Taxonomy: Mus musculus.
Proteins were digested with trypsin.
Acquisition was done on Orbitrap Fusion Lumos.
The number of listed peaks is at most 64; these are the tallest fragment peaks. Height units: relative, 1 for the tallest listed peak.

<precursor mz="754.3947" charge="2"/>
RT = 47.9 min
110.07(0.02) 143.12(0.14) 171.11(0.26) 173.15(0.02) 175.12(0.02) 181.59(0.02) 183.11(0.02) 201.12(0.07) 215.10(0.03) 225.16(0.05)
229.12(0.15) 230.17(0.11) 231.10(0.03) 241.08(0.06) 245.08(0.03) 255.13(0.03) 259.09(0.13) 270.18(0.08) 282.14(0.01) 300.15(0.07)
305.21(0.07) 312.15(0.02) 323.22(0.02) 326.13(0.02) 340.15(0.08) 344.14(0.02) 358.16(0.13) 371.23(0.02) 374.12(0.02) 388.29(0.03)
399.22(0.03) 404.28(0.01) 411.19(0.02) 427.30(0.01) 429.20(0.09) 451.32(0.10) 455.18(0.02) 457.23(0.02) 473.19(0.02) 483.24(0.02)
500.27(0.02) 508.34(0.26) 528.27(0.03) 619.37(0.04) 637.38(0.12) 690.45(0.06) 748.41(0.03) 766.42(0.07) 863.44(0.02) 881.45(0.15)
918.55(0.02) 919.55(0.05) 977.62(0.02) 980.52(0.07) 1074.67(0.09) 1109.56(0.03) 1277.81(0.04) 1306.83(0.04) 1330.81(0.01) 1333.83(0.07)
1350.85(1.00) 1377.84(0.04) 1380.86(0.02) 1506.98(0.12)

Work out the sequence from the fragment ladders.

The neutral mass of the precursor (m/z 754.3947, 2+) is 1506.775 Da.

y series | from C-terminus | start H2O + H+ (19.018):
y1 451.32: +432.30 = K(+304.21)
y2 508.34: +57.02 = G
y3 637.38: +129.04 = E
y4 766.42: +129.04 = E
y5 881.45: +115.03 = D
y6 980.52: +99.07 = V
y7 1109.56: +129.04 = E
From the final y ion to the whole peptide (MH+): 398.22 = a gap of unknown composition

b-ion ladder, read starting at the N-terminus, from a single proton (1.007):
b2 171.11: +170.10 = a gap that may be A + V, or G + L/I (this step gives no order)
b3 270.18: +99.07 = V
b4 399.22: +129.04 = E
b5 528.27: +129.05 = E

Reading, N- to C-terminus: (170.10 Da)VEEVDEEGK[TMTpro] (unresolved stretches are given as masses).

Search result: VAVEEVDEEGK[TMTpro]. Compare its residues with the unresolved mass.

170.10 = VA (calculated 170.106)
Its calculated mass is 1506.774 Da, and the precursor gives 1506.775.

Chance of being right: 0.99
Interpreted peaks: 171.11 is b2, 508.34 is y2, 881.45 is y5, 143.12 is a2, 358.16 is internal-VEE, 637.38 is y3, 451.32 is y1, 429.20 is internal-AVEE, 270.18 is b3, 340.15 is internal-VEE-H2O, 305.21 is intact tag, 300.15 is internal-AVE, 980.52 is y6, 766.42 is y4, 619.37 is y3-H2O, 748.41 is y4-H2O, 528.27 is b5, 1109.56 is y7, 399.22 is b4, 344.14 is internal-EVD, 863.44 is y5-H2O, 457.23 is internal-VEEV, 371.23 is a4, 326.13 is internal-EVD-H2O, 500.27 is a5, 374.12 is internal-DEE, 473.19 is internal-EEVD, 282.14 is internal-AVE-H2O